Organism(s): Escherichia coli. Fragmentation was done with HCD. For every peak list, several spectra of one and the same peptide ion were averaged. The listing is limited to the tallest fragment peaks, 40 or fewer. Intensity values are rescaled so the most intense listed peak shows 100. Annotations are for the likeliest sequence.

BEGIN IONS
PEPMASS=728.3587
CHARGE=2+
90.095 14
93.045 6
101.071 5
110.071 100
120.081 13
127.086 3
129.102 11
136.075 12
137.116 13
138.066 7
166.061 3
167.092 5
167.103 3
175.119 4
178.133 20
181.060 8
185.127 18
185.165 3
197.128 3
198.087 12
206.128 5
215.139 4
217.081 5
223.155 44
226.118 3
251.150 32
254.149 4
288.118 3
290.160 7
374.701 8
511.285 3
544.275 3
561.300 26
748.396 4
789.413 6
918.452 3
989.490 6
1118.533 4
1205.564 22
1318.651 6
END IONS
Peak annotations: 185.127 [y1] | 561.300 [y4] | 789.413 [y6] | 918.452 [y7] | 989.490 [y8] | 1118.533 [y9] | 1205.564 [y10] | 1318.651 [y11] | 251.150 [b2] | 544.275 [y4-NH3] | 223.155 [a2] | 217.081 [int. SE] | 288.118 [int. SEA] | 110.071 [imm H] | 136.075 [imm Y]
Leading candidate: HLSEAEIDNYVR(+10)
Chance of being right: 99%
Mods: a heavy SILAC label on R12
Protein match: 7-methyl-GTP pyrophosphatase (yceF, P0A729)
Protein positions: 129-140
Residues the ladder does not order: I7-D8, N9-V11